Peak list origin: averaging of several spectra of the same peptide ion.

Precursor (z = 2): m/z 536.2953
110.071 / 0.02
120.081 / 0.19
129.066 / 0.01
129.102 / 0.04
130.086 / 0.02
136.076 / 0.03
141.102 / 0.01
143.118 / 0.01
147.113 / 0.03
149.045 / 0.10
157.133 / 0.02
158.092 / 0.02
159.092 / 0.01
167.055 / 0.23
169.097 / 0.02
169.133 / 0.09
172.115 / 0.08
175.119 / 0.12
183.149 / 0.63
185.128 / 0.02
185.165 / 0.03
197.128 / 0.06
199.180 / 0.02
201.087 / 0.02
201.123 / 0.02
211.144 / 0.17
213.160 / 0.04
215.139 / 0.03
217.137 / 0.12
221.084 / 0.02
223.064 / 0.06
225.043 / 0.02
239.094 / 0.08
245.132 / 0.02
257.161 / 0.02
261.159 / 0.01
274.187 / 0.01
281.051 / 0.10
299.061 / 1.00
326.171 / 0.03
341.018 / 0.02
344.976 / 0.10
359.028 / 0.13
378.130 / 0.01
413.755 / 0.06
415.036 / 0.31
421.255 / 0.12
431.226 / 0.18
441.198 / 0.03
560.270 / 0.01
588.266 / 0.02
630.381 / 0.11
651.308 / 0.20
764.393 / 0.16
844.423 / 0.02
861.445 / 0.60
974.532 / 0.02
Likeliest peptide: PLPLDDFVR
Conf.: very high, 99%
Modified residues: none
Monoisotopic mass: 1070.5760 Da
Species: Escherichia coli
Ions assigned: imm. F = 120.081 | y(1)-NH3 = 158.092 | y(1) = 175.119 | a(2) = 183.149 | b(2) = 211.144 | y(2)-NH3 = 257.161 | y(2) = 274.187 | internal PLD = 326.171 | internal DDF = 378.130 | y(3) = 421.255 | y(7)(2+) = 431.226 | internal PLDD = 441.198 | internal PLDDF = 588.266 | y(5) = 651.308 | y(6) = 764.393 | y(7)-NH3 = 844.423 | y(7) = 861.445 | y(8) = 974.532

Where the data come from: The biological material was derived from Escherichia coli. Fragmentation was done with HCD.